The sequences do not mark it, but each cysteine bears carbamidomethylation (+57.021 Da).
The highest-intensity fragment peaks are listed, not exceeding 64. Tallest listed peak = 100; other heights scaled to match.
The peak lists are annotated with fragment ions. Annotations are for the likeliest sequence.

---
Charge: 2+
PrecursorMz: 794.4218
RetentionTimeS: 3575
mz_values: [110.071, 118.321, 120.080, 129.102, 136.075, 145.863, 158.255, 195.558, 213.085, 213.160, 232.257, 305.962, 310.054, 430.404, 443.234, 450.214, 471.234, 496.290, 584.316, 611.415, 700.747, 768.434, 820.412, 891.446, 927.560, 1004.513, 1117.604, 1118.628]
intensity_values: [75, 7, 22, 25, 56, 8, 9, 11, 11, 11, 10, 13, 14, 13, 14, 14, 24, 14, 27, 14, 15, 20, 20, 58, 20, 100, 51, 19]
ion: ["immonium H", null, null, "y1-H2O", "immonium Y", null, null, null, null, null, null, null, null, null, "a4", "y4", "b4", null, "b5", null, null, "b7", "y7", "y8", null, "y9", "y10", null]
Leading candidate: GLYHLIAIEQESSK - 90%
Mods: none | Molecular formula: C71H114N18O23 | Calculated monoisotopic mass: 1586.8304 Da | Bond coverage: 5 of 13 | From protein: Ketol-acid reductoisomerase (NADP(+)) (ilvC, A0A7G1HNY1) | Residues: 149-162 | Residues whose order the peaks leave open: G1-H4, I8-Q10, E11-K14

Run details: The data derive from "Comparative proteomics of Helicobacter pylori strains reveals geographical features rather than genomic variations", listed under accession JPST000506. The sample: organism: Helicobacter pylori. Protease: trypsin.